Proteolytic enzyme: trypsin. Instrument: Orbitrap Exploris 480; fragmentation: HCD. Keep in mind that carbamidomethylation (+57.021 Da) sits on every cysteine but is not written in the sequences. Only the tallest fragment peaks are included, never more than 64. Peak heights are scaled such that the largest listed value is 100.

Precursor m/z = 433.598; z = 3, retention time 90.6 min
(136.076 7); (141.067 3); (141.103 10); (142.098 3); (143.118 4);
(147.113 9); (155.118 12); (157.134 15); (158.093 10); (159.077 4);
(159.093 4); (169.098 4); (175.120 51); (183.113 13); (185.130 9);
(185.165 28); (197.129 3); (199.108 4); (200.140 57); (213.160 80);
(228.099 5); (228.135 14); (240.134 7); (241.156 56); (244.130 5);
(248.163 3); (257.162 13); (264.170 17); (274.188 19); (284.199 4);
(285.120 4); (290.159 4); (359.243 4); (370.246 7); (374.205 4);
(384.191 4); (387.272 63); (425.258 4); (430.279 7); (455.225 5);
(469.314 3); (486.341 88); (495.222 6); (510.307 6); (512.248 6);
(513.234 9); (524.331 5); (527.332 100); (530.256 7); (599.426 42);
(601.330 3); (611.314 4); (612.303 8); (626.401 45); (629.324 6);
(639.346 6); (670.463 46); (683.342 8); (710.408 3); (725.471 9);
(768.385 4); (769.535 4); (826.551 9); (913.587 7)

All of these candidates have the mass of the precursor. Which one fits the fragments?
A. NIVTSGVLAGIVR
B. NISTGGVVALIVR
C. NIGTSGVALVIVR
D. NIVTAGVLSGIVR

Option C. Matched ions (b and y): 4 for A, 9 for B, 12 for C and 4 for D.

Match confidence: 99%
Assigned peaks: y1 (175.120) | y2 (274.188) | y3 (387.272) | y4 (486.341) | y5 (599.426) | y6 (670.463) | y7 (769.535) | y8 (826.551) | y9 (913.587) | b2 (228.135) | b6 (530.256) | b7 (629.324) | y1-NH3 (158.093) | y3-NH3 (370.246) | y4-NH3 (469.314) | y11-H2O(2+) (527.332) | b5-H2O (455.225) | b6-H2O (512.248) | b6-NH3 (513.234) | b7-H2O (611.314) | b7-NH3 (612.303) | b8-NH3 (683.342) | a2 (200.140) | a3 (257.162) | a7 (601.330) | internal-GT-H2O (141.067) | internal-AL-CO (157.134) | internal-GT (159.077) | internal-AL (185.130) | internal-LV-CO (185.165) | internal-LV (213.160) | internal-SGV (244.130) | internal-VAL (284.199)